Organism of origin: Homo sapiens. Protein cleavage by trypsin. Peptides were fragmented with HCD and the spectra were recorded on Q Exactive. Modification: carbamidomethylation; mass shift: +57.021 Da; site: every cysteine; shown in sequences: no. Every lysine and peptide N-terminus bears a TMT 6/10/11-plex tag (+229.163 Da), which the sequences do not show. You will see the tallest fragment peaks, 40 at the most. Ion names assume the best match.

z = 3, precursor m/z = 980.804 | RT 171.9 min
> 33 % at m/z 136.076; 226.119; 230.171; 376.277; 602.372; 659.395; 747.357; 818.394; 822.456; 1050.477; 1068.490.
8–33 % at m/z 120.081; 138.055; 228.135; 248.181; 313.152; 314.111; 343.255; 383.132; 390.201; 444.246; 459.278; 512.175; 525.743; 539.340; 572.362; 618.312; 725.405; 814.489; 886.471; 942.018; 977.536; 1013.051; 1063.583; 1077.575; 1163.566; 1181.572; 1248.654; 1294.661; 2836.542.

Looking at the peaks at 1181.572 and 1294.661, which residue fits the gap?
Here the gap is 113.089, a match for leucine or isoleucine (L/I) with its residue mass of 113.084.

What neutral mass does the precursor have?
2939.390 Da, i.e. (m/z − 1.00728) × 3.

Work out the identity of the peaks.
- imm Y, 136.076
- internal LN, 228.135
- cleaved tag, 230.171
- y1, 376.277
- b1, 390.201
- y3, 602.372
- b3, 618.312
- y4, 659.395
- b4, 747.357
- b5, 818.394
- y5, 822.456
- b7-H2O, 1050.477
- b7, 1068.490
- b8-H2O, 1163.566
- b8, 1181.572
- b9, 1294.661

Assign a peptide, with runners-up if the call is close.
CVEEAYSLLNEYGDDMYGPEK (90%)

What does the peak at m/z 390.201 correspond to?
The signal at m/z 390.201 is annotated b1: the first residue (C), charge 1+.

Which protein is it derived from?
THUMP domain-containing protein 1 (THUMPD1, Q9NXG2), residues 57 to 77.

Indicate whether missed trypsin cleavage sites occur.
There are none.